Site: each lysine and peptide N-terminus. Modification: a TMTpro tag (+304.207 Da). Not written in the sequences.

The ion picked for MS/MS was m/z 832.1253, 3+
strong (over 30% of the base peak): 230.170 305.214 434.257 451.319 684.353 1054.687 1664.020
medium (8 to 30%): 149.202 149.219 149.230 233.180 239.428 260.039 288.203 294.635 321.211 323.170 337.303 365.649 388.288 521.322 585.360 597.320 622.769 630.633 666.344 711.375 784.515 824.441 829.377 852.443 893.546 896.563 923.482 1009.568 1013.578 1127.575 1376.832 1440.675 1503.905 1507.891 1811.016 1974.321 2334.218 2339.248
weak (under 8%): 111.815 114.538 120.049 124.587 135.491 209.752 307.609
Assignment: EYSPAATTAEN(+0.98)GGGKK
Probability correct: 99%
Close rivals: none
Calculated mass: 2493.3533 Da
Mass error: +0.3 ppm
Protein's organism: Mus musculus
Order not fixed by the main ion series: P4-A5, T7-E10, G12-K15
Identified fragments: 451.319 is y1, 1054.687 is y5, 585.360 is y6++, 1811.016 is y13, 434.257 is b1, 597.320 is b2, 684.353 is b3, 852.443 is b5, 923.482 is b6, 1440.675 is b11, 666.344 is b3-H2O, 305.214 is tag ion

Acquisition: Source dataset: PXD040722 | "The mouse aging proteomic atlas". Sample species: Mus musculus. Sample conditions: strain: C57BL/6J; genotype: wild type; mixed in run: ages 6, 15, 24 and 30 months. Proteins were subjected to digestion with trypsin. Instrument = Orbitrap Fusion Lumos.